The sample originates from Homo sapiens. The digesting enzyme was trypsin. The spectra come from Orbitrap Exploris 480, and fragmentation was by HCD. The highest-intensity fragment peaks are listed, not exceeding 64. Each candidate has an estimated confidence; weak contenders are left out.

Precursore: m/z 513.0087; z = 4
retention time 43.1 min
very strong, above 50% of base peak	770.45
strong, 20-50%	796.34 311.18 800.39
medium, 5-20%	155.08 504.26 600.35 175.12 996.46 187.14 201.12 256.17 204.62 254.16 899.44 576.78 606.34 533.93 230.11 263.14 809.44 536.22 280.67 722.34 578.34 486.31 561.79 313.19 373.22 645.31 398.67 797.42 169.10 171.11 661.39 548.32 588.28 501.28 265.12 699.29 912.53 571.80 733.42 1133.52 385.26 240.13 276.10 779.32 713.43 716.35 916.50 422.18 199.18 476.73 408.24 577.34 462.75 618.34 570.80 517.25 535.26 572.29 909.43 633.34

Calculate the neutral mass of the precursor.
Using (m/z − 1.00728) × 4, the mass is 2048.006 Da.

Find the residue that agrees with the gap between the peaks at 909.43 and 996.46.
Peak-to-peak difference 87.03; matches serine (S), residue mass 87.03.

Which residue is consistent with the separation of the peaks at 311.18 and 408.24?
The interval measures 97.06 and matches proline (P), residue mass 97.05.

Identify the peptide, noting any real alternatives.
* RPGPPTPAAAHSIPYNSC(cam)R: 99%

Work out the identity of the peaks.
175.12	y1
204.62	b4++
240.13	internal PAA
254.16	b2
311.18	b3
398.67	y6++
408.24	b4
422.18	y3
535.26	internal PAAAHS
536.22	y4
561.79	b12-H2O++
570.80	b12++
578.34	a6
606.34	b6
618.34	b13-H2O++
699.29	y5
722.34	y13++
779.32	y6-NH3
796.34	y6
909.43	y7
916.50	b10
996.46	y8
1133.52	y9

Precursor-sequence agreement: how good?
Taking 513.0075 as the calculated m/z, the error equals +2.3 ppm.